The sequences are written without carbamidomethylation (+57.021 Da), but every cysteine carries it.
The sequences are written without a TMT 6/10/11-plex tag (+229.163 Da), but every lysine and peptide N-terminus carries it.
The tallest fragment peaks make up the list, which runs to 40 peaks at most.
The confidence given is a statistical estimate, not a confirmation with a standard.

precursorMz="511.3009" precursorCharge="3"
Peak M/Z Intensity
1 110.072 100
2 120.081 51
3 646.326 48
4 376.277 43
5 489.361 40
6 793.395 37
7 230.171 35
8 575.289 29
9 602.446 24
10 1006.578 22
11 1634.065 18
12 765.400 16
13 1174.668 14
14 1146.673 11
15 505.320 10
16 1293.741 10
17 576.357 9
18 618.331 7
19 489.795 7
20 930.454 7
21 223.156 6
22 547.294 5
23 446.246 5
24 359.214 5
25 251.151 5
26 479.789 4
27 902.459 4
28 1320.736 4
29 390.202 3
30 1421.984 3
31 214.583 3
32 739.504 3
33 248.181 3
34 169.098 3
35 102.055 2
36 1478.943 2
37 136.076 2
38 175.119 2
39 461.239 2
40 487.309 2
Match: ESEAFHLIK - 99%
Modified residues: only the fixed ones; Formula: C65[13C]8H116N14[15N]2O19; Backbone bonds with an ion: 8 of 8; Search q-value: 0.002; Source protein: Golgin subfamily A member 1 (GOLGA1, Q92805); Protein positions: 710-718; Species: Homo sapiens; Stretches of unproven order: none
Interpreted peaks:
  110.072 immonium H
  120.081 immonium F
  646.326 b4
  376.277 y1
  489.361 y2
  793.395 b5
  230.171 whole tag
  575.289 b3
  602.446 y3
  765.400 a5
  618.331 a4
  930.454 b6
  223.156 HL-CO internal
  547.294 a3
  446.246 b2
  359.214 b1
  251.151 HL internal
  902.459 a6
  739.504 y4
  102.055 immonium E

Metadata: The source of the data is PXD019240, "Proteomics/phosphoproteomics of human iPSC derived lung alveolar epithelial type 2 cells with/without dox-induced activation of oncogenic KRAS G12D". Species: Homo sapiens. Sample conditions: strain: iPSC line with NKX2-1 GFP and SFTPC tdTomato reporters; material: iPSC-derived alveolar epithelial type 2 cells; genotype: doxycycline-inducible KRAS G12D in AAVS1; extract: whole proteome; tmt mix: doxycycline vs vehicle. The proteins underwent trypsin digestion. Note that the instrument was Q Exactive HF-X. Where isotope peaks gave a fragment's charge, it was converted to its singly charged m/z.